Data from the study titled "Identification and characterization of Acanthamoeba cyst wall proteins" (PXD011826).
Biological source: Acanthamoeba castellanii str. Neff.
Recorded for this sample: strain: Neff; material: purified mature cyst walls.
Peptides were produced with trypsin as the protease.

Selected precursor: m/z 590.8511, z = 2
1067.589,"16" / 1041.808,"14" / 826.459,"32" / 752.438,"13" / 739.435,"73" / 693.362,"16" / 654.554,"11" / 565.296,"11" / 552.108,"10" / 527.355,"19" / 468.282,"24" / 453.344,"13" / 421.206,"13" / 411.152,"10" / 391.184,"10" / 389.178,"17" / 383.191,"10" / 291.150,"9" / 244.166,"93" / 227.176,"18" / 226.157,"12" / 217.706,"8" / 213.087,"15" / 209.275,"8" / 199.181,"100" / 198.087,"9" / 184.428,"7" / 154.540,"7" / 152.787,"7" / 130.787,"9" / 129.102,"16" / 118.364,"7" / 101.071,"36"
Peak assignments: 244.166: y2, 527.355: y5, 739.435: y7, 826.459: y8, 1067.589: y10, 227.176: b2, 129.102: y1-H2O, 226.157: y2-H2O, 199.181: a2, 213.087: internal PD, 383.191: internal PDLG, 101.071: Q immonium
What it could be: {"ILQSPDLGLPK": 0.99}
Mods: none
Precursor error: +1.1 ppm
Explained intensity: 65%
Bond coverage: 6 of 10